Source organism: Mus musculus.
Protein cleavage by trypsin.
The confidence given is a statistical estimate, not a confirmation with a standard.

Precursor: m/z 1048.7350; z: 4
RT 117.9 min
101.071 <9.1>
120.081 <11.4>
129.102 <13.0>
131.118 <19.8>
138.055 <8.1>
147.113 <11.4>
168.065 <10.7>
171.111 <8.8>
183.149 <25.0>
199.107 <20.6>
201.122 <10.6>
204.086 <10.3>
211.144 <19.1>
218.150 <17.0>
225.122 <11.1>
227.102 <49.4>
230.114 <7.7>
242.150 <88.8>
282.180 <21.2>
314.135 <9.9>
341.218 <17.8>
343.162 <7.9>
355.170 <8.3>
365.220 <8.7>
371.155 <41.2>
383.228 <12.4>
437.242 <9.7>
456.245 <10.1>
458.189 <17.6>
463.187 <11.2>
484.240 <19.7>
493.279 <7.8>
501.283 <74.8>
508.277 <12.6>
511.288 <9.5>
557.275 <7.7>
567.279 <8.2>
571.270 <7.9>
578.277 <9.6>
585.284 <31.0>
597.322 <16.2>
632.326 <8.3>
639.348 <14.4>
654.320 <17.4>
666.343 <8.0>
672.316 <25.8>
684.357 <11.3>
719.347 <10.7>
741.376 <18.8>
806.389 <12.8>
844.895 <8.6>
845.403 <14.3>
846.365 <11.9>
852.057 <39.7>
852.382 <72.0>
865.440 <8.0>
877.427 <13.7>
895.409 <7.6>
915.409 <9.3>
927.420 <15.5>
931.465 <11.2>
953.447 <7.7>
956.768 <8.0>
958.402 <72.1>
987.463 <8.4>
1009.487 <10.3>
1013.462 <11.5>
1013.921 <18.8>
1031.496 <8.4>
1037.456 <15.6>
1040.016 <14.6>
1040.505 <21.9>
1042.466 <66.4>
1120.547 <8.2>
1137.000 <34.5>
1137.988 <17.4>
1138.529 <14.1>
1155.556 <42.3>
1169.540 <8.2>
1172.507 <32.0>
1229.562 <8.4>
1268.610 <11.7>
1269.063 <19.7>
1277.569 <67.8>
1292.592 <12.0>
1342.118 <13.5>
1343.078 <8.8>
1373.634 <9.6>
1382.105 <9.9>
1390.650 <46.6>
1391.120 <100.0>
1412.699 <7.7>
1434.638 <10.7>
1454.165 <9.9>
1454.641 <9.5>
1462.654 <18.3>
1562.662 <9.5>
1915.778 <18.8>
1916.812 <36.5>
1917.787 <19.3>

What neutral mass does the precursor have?
4190.911 Da = 4 × (m/z − 1.00728).

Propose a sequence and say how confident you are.
IQVDESPSADLLGSPEPLATQQPQEEEEHC(cam)ASSMPWAK
Confidence in the match: 99%

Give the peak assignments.
m/z 147.113: y1
m/z 218.150: y2
m/z 501.283: y4
m/z 632.326: y5
m/z 719.347: y6
m/z 806.389: y7
m/z 877.427: y8
m/z 1037.456: y9
m/z 1915.778: y16
m/z 958.402: y16^2+
m/z 1137.000: y19^2+
m/z 1172.507: y20^2+
m/z 1277.569: y22^2+
m/z 852.057: y22^3+
m/z 1342.118: y23^2+
m/z 927.420: y24^3+
m/z 1462.654: y26^2+
m/z 242.150: b2
m/z 341.218: b3
m/z 456.245: b4
m/z 585.284: b5
m/z 672.316: b6
m/z 1042.466: b10
m/z 1155.556: b11
m/z 1412.699: b14
m/z 129.102: y1-18
m/z 201.122: y2-17
m/z 1013.921: y17-17^2+
m/z 1269.063: y22-17^2+
m/z 1382.105: y24-17^2+
m/z 225.122: b2-17
m/z 567.279: b5-18
m/z 654.320: b6-18
m/z 1138.529: b11-17
m/z 171.111: internal LG
m/z 183.149: internal PL-28
m/z 199.107: internal PE-28
m/z 211.144: internal PL
m/z 227.102: internal PE
m/z 230.114: internal TQ
m/z 282.180: internal PLA
m/z 314.135: internal ESP
m/z 343.162: internal QVD
m/z 371.155: internal PSAD
m/z 383.228: internal PLAT
m/z 437.242: internal PEPL
m/z 484.240: internal PSADL
m/z 508.277: internal PEPLA
m/z 511.288: internal PLATQ
m/z 597.322: internal PSADLL
m/z 639.348: internal PLATQQ
m/z 101.071: imm. Q

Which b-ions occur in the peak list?
b2, b3, b4, b5, b6, b10, b11 and b14.

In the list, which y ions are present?
y1, y2, y4, y5, y6, y7, y8, y9, y16, y19, y20, y22, y23, y24 and y26.

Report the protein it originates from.
Mitochondrial antiviral-signaling protein (Mavs, Q8VCF0), residues 441 to 478.